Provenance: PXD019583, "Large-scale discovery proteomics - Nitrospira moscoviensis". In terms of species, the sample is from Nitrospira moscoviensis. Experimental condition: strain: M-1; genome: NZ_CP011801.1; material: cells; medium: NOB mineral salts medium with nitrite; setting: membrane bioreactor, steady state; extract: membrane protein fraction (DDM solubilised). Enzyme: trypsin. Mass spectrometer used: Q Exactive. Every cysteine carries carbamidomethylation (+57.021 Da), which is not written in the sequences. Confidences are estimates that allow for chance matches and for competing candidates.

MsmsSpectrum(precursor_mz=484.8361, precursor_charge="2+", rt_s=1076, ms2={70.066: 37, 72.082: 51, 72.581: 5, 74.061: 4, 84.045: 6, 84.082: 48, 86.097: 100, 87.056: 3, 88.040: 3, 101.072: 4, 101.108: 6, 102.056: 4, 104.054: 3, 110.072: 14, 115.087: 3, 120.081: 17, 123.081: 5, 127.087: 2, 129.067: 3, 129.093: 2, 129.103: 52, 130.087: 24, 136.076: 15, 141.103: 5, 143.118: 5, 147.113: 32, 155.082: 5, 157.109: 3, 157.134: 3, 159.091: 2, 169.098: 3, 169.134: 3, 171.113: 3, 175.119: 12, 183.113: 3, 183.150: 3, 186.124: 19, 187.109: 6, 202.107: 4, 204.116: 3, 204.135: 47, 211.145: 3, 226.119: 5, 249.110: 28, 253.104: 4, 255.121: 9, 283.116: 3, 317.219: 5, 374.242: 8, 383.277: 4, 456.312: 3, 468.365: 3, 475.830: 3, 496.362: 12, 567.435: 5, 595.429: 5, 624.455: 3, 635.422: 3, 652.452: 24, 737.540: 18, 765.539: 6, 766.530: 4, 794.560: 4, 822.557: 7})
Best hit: RIILVGLGK
Confidence: high
PTMs: none; Elemental formula: C45H85N13O10; Calculated monoisotopic mass: 967.6542 Da; Matched intensity: 68%; Backbone bonds with an ion: 6 of 8; Source protein: Probable cytosol aminopeptidase (pepA, A0A0K2G6Y2); Organism: Nitrospira moscoviensis; Observed mass: 967.658 Da
Fragment ions: Imm-V (72.082); Imm-K-NH3 (84.082); Imm-L/I (86.097); Imm-K (101.108); y1-H2O (129.103); y1-NH3 (130.087); GL-CO internal (143.118); y1 (147.113); GL internal (171.113); y2-H2O (186.124); y2-NH3 (187.109); y2 (204.135); y3 (317.219); y4 (374.242); b3 (383.277); a4 (468.365); parent-H2O(2+) (475.830); b4 (496.362); a5 (567.435); b5 (595.429); a6 (624.455); b6-NH3 (635.422); b6 (652.452); a7 (737.540); b7 (765.539); a8 (794.560); b8 (822.557)